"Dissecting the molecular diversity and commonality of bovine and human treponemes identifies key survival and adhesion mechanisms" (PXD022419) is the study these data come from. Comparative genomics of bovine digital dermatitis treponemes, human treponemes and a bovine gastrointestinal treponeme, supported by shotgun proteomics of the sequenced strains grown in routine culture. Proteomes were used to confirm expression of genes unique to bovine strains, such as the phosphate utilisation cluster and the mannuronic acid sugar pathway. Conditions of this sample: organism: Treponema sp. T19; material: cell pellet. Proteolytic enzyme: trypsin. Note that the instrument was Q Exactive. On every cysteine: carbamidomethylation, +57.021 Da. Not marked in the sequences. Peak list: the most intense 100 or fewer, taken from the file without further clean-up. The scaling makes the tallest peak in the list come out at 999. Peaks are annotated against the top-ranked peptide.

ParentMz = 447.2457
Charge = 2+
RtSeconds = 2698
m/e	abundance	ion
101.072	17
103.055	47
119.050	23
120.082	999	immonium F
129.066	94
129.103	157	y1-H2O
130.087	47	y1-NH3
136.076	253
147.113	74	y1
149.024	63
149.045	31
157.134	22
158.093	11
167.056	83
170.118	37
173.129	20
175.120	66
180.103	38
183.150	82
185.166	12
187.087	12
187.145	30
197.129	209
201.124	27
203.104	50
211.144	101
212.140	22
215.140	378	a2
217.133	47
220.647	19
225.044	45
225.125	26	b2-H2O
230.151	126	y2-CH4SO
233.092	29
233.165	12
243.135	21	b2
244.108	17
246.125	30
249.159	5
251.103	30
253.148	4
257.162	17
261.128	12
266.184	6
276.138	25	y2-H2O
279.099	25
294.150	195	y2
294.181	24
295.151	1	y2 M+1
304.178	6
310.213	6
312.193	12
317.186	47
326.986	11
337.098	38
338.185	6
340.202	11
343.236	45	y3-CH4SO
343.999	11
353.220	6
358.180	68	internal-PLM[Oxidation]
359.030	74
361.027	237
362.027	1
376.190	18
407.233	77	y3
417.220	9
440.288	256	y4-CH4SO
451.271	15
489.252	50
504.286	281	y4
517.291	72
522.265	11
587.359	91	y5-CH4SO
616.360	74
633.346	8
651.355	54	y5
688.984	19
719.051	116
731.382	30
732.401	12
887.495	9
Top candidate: EIFPLM[Oxidation]K
Reliability: very high, 98%
Modifications: oxidation on M6
Elemental formula: C42H68N8O11S
Calculated monoisotopic mass: 892.4728 Da
Precursor mass error: +4.5 ppm
Share of listed intensity explained: 53%
Stretches of unproven order: E1-I2